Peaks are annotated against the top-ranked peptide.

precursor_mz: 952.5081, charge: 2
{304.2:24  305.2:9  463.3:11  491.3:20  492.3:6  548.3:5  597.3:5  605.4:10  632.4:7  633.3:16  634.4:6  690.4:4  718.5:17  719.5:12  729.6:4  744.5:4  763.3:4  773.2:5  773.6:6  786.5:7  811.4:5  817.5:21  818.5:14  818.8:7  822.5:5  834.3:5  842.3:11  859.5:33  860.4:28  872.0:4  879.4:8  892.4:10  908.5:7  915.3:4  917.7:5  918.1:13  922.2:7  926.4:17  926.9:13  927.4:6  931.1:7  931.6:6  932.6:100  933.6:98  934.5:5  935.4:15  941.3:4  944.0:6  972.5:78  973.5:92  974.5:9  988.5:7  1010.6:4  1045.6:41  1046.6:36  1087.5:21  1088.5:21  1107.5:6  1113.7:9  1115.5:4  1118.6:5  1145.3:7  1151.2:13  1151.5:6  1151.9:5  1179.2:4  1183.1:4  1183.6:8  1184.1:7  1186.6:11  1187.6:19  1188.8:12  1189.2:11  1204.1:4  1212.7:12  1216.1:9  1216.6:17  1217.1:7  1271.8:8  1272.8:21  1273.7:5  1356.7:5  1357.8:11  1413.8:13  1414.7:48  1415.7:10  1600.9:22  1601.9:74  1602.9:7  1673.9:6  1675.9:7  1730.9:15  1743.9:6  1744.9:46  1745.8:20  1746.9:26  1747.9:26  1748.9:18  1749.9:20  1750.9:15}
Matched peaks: 304.2 (y2) | 633.3 (y5) | 859.5 (y7) | 972.5 (y8) | 1087.5 (y9) | 1186.6 (y10) | 1356.7 (y12) | 1413.8 (y13) | 491.3 (b1) | 548.3 (b2) | 605.4 (b3) | 718.5 (b4) | 817.5 (b5) | 932.6 (b6) | 1045.6 (b7) | 1271.8 (b9) | 1600.9 (b12) | 744.5 (y6-H2O) | 463.3 (a1) | 690.4 (a4) | 492.3 (b1 iso1) | 634.4 (y5 iso1) | 818.5 (b5 iso1)
Peptide candidates:
  [+304.2071]-WGGLVDLPETLDER - secure, 99%
PTMs: a TMTpro tag on the N-terminus; Monoisotopic mass: 1903.0012 Da; Explained intensity: 31%; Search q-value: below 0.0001

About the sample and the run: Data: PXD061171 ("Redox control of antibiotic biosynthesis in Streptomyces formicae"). Sample: Streptomyces formicae. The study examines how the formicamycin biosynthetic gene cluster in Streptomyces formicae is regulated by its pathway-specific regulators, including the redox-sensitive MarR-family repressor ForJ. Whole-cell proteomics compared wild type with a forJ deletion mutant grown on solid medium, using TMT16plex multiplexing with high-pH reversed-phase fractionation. Conditions of this sample: material: whole-cell biomass; medium: SFM agar; time: 5 days growth. The proteins were cleaved with trypsin. Acquisition details: instrument Orbitrap Eclipse, fragmentation CID. The fragment scans are low resolution (about ±0.5 m/z).